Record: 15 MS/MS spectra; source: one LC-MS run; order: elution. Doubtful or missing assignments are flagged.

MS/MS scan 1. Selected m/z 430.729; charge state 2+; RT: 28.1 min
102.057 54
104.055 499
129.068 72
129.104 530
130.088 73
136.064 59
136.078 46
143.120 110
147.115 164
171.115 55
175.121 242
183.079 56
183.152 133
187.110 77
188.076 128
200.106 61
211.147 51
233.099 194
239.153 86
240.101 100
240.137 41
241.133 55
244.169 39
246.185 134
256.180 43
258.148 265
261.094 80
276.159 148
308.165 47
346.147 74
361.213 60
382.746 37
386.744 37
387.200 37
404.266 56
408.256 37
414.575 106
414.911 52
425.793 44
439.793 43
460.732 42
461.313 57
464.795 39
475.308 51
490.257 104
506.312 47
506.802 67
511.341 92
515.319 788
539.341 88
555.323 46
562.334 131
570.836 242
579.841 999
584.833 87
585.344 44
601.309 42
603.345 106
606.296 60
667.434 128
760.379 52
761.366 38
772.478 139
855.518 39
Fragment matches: a1 102.057 | y1-H2O 129.104 | y1-NH3 130.088 | y1 147.115 | b2-H2O 240.101 | y2 246.185 | y3 361.213 | y4 490.257 | y5 603.345
Best hit: EQIEDVK
ID confidence: 90%
Elemental formula: C36H61N9O15
Bond coverage: 5 of 6
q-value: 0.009
Measured neutral mass: 859.443 Da

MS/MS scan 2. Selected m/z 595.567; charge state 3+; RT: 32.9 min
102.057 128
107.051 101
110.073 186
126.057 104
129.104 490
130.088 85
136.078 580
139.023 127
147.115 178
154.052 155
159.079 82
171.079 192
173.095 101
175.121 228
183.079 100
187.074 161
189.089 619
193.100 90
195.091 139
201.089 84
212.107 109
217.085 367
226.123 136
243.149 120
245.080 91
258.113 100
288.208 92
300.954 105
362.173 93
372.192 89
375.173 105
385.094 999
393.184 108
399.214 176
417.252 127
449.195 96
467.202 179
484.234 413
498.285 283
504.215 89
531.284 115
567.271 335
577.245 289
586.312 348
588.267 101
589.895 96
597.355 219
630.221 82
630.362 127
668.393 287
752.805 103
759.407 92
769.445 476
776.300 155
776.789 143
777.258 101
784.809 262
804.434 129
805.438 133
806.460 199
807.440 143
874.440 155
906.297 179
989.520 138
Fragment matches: none made
Best hit: none found
Measured neutral mass: 1783.679 Da

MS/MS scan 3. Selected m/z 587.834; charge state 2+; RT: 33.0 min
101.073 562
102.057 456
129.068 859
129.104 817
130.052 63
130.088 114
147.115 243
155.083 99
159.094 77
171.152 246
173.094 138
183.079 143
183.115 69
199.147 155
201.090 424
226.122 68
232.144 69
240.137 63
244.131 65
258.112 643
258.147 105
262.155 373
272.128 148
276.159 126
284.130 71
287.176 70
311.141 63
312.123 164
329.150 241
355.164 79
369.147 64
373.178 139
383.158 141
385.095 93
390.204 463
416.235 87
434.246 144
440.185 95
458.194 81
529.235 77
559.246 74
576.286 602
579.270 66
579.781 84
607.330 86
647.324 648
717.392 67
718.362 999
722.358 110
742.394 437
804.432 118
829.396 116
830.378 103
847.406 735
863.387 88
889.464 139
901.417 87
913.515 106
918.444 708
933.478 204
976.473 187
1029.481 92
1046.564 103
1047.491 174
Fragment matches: imm(E) 102.057 | b5(2+) 258.147 | y2 262.155 | y7 717.392 | y8 804.432 | b9 913.515 | y9 933.478 | y10 1046.564
Best hit: KLESGGIIDSR
ID confidence: 90%
Elemental formula: C49H87N15O18
Bond coverage: 6 of 10
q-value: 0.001
Measured neutral mass: 1173.653 Da
Probable second peptide in the scan: GAEAEAAWNEK (2+), giving b2 129.068 | y1 147.115 | b3 258.112 | y2 276.159 | b4 329.150 | y3 390.204 | b5 458.194 | b6 529.235 | y4 576.286 | y5 647.324 | y6 718.362 | y7 847.406 | y8 918.444 | y9 1047.491

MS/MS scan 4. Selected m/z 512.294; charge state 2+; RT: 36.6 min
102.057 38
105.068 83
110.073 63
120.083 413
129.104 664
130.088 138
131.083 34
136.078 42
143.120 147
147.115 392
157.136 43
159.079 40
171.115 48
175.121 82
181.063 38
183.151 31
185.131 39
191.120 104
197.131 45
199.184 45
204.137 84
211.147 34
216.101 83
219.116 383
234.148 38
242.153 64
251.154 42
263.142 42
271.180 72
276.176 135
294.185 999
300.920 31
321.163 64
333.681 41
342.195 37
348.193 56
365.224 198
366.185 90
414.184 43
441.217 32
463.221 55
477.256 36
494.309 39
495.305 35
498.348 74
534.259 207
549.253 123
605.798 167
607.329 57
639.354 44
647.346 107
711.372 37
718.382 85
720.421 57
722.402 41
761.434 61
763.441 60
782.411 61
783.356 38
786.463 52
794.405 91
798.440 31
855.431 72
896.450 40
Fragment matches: none made
Best hit: unidentified
Measured neutral mass: 1022.573 Da

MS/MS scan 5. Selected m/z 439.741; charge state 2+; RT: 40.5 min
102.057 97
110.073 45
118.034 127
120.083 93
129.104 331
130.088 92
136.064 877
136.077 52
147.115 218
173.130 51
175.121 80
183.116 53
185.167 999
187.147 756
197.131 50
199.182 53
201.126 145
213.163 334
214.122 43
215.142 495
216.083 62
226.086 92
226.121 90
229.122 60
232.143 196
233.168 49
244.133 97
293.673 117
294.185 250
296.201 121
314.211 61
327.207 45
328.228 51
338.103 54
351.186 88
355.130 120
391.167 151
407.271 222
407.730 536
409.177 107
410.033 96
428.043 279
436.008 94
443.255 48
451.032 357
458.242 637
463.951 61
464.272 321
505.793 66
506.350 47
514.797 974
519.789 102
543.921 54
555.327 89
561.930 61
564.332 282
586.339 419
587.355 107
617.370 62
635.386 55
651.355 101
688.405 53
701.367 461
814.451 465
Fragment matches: a1 102.057 | imm(F) 120.083 | y1-NH3 130.088 | y1 147.115 | b2-H2O 226.086 | y2 294.185 | b3-H2O 355.130 | y3 407.271 | y5-H2O 617.370 | y5 635.386
Best hit: ENEVLFK
ID confidence: 60%
Could also be: other (40%)
Measured neutral mass: 877.467 Da

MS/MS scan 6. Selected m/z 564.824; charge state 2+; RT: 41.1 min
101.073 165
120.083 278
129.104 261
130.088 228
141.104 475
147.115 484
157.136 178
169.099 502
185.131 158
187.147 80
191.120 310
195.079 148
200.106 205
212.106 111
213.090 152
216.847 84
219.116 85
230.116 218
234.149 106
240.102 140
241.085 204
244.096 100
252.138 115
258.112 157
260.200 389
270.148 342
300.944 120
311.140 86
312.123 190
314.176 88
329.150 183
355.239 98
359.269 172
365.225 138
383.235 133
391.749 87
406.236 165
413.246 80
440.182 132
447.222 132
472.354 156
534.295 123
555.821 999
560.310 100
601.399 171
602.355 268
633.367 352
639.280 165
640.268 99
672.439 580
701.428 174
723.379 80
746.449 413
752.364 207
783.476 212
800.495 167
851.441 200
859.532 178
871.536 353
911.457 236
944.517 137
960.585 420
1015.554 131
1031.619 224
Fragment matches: a1 101.073 | y1-H2O 129.104 | y1-NH3 130.088 | y1 147.115 | AQ internal 200.106 | a2 230.116 | b2-H2O 240.102 | b2-NH3 241.085 | b2 258.112 | y2 260.200 | b3-H2O 311.140 | b3-NH3 312.123 | AEL internal 314.176 | b3 329.150 | y3 359.269 | y7-H2O(2+) 391.749 | AELV internal 413.246 | b4-NH3 440.182 | y4 472.354 | precursor-H2O(2+) 555.821 | y5 601.399 | b6-H2O 639.280 | b6-NH3 640.268 | y6 672.439 | b7-H2O 752.364 | y7-NH3 783.476 | y7 800.495 | b8-H2O 851.441 | y8 871.536
Best hit: QEAQAELVLK
ID confidence: 99%
Elemental formula: C49H85N13O17
Bond coverage: 8 of 9
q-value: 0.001
Measured neutral mass: 1127.633 Da

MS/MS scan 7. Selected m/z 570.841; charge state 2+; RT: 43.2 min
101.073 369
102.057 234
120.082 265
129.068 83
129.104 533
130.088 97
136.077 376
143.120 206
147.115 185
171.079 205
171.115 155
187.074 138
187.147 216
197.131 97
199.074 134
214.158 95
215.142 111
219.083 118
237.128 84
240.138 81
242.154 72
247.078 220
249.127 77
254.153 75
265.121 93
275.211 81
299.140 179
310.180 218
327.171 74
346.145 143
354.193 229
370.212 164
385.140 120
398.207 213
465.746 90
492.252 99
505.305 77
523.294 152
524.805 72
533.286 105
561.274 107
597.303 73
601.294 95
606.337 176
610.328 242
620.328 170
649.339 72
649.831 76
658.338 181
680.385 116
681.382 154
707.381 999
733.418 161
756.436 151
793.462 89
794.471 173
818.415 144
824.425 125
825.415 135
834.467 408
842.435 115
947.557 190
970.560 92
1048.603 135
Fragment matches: none made
Best hit: no peptide assigned
Measured neutral mass: 1139.667 Da

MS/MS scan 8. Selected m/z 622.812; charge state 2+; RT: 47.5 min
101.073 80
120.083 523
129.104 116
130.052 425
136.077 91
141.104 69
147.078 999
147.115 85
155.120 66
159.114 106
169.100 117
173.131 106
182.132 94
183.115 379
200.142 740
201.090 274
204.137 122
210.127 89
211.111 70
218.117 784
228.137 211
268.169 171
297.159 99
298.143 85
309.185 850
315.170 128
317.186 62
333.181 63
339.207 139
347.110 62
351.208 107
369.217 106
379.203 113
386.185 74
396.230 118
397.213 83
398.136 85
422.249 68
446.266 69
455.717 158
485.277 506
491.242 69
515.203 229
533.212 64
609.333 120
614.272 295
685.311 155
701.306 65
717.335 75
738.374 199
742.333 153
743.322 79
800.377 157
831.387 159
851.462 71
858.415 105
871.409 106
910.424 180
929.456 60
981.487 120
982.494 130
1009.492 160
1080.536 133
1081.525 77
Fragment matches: y1-NH3 130.052 | imm(Y) 136.077 | y1 147.078 | y3 317.186 | b8-H2O(2+) 455.717 | b6 701.306 | b7 800.377 | b8-H2O 910.424 | b10-H2O 1080.536 | b10-NH3 1081.525
Best hit: TGQNYHVQGIQ
ID confidence: 25%
Could also be: other (75%)
Measured neutral mass: 1243.609 Da

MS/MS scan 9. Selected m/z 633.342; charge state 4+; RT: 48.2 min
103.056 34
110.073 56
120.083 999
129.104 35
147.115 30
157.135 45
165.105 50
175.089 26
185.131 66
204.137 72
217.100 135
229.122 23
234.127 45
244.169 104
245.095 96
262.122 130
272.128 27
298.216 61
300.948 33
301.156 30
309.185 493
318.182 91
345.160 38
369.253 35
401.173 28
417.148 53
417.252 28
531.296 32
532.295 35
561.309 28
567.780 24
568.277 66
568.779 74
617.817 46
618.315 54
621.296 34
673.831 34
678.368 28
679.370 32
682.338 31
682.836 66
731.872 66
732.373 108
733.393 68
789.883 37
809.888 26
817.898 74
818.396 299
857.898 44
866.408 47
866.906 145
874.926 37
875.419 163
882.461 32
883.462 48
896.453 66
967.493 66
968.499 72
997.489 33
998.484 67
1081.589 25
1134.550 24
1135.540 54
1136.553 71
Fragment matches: none made
Best hit: none found
Measured neutral mass: 2529.339 Da

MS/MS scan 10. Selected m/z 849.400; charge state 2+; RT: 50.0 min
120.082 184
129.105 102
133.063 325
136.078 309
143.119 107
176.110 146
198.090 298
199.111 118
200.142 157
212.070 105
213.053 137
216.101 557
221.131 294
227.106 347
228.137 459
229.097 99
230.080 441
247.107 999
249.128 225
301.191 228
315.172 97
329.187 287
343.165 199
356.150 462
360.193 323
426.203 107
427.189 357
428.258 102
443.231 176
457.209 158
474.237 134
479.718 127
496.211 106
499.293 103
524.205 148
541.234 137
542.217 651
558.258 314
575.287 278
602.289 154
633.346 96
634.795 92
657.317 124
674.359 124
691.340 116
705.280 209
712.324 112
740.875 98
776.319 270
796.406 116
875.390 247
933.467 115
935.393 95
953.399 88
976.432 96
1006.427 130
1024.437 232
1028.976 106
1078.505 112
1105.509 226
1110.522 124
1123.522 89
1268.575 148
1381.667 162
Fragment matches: imm(F) 120.082 | y1 133.063 | imm(Y) 136.078 | a2 221.131 | y2-H2O 229.097 | y2-NH3 230.080 | y2 247.107 | b2 249.128 | VTN internal 315.172 | y3-NH3 343.165 | PEE internal 356.150 | y3 360.193 | PEEA internal 427.189 | VTNL internal 428.258 | TNLN internal 443.231 | y4 474.237 | PEEAD internal 542.217 | y5-NH3 558.258 | y5 575.287 | y6 674.359 | PEEADY internal 705.280 | b8-H2O 935.393 | b8 953.399 | b9-H2O 1006.427 | b9 1024.437 | b10-H2O 1105.509
Best hit: FTPEEADYAVTNLNN
ID confidence: 99%
Elemental formula: C74H108N18O28
Bond coverage: 8 of 14
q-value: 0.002
Measured neutral mass: 1696.785 Da
Probable second peptide in the scan: ASGLYDNSM(+15.99)IVLYGDHYGISNSR (3+), giving b3 216.101 | b4 329.187 | y7 796.406 | y8 933.467 | y11 1268.575 | y12 1381.667

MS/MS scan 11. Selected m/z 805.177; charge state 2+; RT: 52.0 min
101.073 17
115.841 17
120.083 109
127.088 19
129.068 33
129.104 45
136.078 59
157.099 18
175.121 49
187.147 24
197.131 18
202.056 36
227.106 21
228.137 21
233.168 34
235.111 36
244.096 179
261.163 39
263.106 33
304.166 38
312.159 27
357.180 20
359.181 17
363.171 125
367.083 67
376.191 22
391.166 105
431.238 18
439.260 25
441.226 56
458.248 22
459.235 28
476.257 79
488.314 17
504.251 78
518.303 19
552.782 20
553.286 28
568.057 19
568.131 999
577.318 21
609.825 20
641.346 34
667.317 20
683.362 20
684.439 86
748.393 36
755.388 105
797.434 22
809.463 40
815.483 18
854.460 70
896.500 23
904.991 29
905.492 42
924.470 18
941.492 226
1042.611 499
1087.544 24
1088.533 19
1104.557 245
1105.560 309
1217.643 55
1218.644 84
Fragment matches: none made
Best hit: not identified
Measured neutral mass: 1608.339 Da

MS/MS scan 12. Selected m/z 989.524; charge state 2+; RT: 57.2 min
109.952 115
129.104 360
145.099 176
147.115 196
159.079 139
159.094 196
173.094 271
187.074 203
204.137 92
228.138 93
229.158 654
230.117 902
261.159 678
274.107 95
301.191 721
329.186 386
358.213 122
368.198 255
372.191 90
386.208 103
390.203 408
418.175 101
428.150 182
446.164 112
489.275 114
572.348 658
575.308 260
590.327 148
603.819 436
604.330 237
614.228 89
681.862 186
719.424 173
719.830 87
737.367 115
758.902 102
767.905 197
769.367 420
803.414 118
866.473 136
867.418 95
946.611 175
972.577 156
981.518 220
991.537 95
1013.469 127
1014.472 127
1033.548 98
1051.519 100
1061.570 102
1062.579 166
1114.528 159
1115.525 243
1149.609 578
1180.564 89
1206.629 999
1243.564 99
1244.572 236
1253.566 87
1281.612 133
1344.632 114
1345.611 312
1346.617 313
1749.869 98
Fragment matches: none made
Best hit: not identified
Measured neutral mass: 1977.033 Da

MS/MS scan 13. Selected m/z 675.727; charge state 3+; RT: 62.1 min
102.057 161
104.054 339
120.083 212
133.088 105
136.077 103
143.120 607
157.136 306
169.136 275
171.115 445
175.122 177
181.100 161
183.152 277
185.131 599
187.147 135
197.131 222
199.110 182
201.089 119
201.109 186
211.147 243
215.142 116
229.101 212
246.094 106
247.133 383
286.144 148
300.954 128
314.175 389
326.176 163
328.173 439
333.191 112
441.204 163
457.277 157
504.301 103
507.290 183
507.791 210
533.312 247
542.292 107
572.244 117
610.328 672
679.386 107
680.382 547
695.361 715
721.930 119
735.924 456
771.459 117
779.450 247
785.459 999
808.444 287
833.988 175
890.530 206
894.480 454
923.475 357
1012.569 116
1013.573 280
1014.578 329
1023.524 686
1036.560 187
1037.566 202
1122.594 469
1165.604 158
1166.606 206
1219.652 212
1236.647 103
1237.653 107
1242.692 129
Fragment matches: imm(E) 102.057 | a2 143.120 | b2 171.115 | y1 175.122 | b4-NH3(2+) 199.110 | b3 286.144 | y7 785.459
Best hit: GIDKANALDKTLTPLGIER
ID confidence: 55%
Could also be: other (45%)
Measured neutral mass: 2024.159 Da
Probable second peptide in the scan: IAELDLPFFER (2+), giving b2 185.131 | b3 314.175 | b5 542.292 | y5 695.361 | y6 808.444 | y7 923.475 | y8 1036.560 | y9 1165.604 | y10 1236.647

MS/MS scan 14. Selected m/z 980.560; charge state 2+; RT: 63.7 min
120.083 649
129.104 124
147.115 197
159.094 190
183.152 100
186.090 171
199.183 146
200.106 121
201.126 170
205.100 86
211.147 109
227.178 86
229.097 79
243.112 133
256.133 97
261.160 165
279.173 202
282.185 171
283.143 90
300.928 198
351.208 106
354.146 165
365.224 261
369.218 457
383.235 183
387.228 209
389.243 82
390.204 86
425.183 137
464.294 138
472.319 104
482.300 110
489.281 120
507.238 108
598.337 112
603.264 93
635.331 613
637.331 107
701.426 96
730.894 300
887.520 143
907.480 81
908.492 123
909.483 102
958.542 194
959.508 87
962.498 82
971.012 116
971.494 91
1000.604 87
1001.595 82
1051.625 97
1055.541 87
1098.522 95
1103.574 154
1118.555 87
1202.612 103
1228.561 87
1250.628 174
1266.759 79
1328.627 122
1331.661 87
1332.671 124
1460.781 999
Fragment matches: imm(F) 120.083 | y1-H2O 129.104 | y1 147.115 | b2 201.126 | b3-H2O 282.185 | b4-H2O 369.218 | b4 387.228 | y3 389.243 | b5-H2O 482.300 | y13(2+) 730.894 | y10 1103.574 | y13 1460.781
Best hit: ISVSLPLFDETNAALLEK
ID confidence: 90%
Elemental formula: C89H146N20O29
Bond coverage: 6 of 17
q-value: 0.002
Measured neutral mass: 1959.105 Da

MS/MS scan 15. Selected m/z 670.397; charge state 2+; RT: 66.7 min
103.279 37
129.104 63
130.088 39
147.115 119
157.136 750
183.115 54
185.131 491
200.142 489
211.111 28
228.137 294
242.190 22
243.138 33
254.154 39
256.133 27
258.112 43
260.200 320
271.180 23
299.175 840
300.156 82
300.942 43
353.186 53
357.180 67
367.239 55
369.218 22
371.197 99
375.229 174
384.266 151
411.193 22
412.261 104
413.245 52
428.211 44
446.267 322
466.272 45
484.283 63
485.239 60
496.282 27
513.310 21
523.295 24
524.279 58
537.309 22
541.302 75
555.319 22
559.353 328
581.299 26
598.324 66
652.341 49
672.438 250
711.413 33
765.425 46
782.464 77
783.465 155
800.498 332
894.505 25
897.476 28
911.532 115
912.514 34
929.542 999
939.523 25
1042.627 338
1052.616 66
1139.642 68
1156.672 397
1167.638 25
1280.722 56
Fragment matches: none made
Best hit: unassigned
Measured neutral mass: 1338.779 Da

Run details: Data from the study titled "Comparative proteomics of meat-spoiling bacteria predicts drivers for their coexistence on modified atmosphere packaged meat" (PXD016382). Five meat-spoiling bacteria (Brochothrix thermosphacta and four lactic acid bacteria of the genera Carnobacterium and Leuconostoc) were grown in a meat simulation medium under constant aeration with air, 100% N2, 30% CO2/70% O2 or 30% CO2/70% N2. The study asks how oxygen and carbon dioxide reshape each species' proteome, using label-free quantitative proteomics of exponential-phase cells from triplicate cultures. Sample conditions: material: bacterial cells; medium: meat simulation medium; time: exponential growth phase. Digestion of the proteins employed trypsin. The peptide ions were fragmented by HCD; the mass spectrometer was Q Exactive HF-X.